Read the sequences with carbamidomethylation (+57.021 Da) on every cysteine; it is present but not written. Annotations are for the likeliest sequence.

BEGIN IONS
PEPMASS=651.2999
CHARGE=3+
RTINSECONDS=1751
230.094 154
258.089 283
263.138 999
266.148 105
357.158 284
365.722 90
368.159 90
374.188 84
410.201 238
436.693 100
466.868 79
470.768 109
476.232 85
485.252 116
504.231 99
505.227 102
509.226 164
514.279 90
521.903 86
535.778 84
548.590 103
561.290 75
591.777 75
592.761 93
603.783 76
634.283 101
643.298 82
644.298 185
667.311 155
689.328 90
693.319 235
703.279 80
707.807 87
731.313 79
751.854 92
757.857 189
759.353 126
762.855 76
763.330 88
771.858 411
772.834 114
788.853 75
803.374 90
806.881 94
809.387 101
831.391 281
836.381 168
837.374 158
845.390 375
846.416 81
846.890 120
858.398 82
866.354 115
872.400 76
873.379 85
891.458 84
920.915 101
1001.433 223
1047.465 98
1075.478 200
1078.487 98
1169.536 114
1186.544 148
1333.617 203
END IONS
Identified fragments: y2 at 263.138 | y3 at 410.201 | y8(2+) at 476.232 | b5 at 644.298 | b8 at 872.400 | b8(2+) at 436.693 | b9 at 1001.433 | b11 at 1186.544 | b14(2+) at 771.858 | b15(2+) at 845.390 | b11-17 at 1169.536 | b14-18(2+) at 762.855 | b14-17(2+) at 763.330 | b15-18(2+) at 836.381 | int PCV at 357.158 | int KPCV at 485.252
Top hit: LYTEHGNGEGKPCVFPF - 0.65
Observed mass: 1950.878 Da

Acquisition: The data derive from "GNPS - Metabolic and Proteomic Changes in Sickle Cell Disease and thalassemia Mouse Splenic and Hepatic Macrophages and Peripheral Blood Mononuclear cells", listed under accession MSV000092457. Species: Mus musculus. The study asks how macrophage metabolism and proteome are reprogrammed in two mouse models of beta-globin disorders: Berkeley sickle cell mice (Berk-ss) and beta-thalassemia mice (Hbbth3/+). Both are compared with background C57BL6/J mice. Spleen macrophages, liver macrophages and peripheral blood mononuclear cells were profiled by metabolomics and proteomics. Macrophages isolated from spleen and liver, plus peripheral blood mononuclear cells, from mice; metabolomic and proteomic LC-MS on a timsTOF Pro 2. Sample conditions: material: spleen macrophages; health: beta-thalassemia; genotype: Hbbth3/+ (heterozygous beta1/beta2 globin deletion). The peptides result from digestion with trypsin. The data come from timsTOF Pro 2.